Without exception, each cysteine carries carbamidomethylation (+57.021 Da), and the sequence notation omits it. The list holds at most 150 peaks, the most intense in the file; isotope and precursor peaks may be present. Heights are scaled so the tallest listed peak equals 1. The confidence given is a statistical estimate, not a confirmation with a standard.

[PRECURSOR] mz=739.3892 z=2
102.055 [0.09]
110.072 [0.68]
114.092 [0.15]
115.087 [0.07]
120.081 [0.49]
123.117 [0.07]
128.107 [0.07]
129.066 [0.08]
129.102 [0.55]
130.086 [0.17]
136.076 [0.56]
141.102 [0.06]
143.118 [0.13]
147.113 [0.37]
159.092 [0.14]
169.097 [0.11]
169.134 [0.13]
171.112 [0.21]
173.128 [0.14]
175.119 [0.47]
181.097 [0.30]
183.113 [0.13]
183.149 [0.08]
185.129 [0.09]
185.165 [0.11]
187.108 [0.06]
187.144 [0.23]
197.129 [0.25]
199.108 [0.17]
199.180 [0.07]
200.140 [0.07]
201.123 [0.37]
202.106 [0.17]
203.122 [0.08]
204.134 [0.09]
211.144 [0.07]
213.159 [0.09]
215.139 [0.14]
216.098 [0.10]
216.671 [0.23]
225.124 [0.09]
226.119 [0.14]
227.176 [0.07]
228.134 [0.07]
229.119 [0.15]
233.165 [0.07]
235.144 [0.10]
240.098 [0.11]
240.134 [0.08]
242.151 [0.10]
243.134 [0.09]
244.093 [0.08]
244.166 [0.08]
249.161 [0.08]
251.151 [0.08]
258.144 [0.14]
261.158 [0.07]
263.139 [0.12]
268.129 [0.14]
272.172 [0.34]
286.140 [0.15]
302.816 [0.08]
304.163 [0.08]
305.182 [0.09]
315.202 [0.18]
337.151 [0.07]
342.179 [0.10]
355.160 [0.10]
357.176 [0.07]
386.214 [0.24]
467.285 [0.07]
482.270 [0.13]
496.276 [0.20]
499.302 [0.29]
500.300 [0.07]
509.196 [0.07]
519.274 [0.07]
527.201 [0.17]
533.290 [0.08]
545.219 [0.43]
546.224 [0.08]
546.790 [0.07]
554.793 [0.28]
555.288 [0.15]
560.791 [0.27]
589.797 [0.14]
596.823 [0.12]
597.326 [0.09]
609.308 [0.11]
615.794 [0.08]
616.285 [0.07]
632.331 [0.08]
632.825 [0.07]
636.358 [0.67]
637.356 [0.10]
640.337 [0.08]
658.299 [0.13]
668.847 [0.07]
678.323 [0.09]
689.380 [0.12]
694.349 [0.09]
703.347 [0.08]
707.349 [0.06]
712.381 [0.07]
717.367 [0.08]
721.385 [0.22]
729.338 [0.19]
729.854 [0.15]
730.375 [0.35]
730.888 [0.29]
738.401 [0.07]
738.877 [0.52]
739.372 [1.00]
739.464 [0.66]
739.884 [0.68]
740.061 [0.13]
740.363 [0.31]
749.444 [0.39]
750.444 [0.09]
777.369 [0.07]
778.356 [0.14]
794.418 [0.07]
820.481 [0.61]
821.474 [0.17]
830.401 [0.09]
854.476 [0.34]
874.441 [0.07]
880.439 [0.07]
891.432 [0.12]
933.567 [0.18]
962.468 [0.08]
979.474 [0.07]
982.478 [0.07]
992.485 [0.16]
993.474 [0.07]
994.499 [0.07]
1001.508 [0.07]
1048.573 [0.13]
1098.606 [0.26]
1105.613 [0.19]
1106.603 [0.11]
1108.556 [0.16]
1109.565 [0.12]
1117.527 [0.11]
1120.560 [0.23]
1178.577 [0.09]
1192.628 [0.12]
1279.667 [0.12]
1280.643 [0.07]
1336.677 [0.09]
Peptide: (ac)-VGSSGDIALHLNPR
Probability: 85%
Competing matches: anything else (confidence 15%)
PTMs: acetylation on the N-terminus
Error: -3.1 ppm
Share of listed intensity explained: 37%
Cleavages seen: 13 of 13
From protein: Galectin-4 (Lgals4, Q8K419)
Protein's organism: Mus musculus
Order not shown by the fragments: none
Peaks accounted for: y1 +R = 175.119; y2 +P = 272.172; y3 +N = 386.214; y4 +L = 499.302; y5 +H = 636.358; y6 +L = 749.444; y7 +A = 820.481; y8 +I = 933.567; y8++ = 467.285; y9 +D = 1048.573; y10 +G = 1105.613; y11 +S = 1192.628; y11++ = 596.823; y12 +S = 1279.667; y12++ = 640.337; y13 +G = 1336.677; y13++ = 668.847; b2 +(ac)-VG = 199.108; b3 +S = 286.140; b6 +SGD = 545.219; b7 +I = 658.299; b8 +A = 729.338; b10 +LH = 979.474; b11++ +L = 546.790; y4-NH3 = 482.270; b2-H2O = 181.097; b3-H2O = 268.129; b4-H2O = 355.160; b6-H2O = 527.201; a1 = 114.092; a2 = 171.112; a3 = 258.144; prec-H2O++ = 730.375; prec-NH3++ = 730.888; int(IA) = 185.129; int(LN-CO) = 200.140; int(DI-CO) = 201.123; int(LN) = 228.134; int(DI) = 229.119; int(LH) = 251.151; int(GDIA) = 357.176; imm. H = 110.072; b6 iso1 = 546.224; y11++ iso1 = 597.326; y5 iso1 = 637.356; y6 iso1 = 750.444

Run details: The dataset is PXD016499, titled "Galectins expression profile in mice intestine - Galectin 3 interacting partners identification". Organism(s): Mus musculus. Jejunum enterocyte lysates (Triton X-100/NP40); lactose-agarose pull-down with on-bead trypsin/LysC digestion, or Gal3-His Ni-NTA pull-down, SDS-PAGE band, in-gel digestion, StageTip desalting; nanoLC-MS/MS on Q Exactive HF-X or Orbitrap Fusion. The sample: strain: C57BL/6; material: jejunum enterocytes. The digesting enzyme was trypsin. Acquired with HCD fragmentation.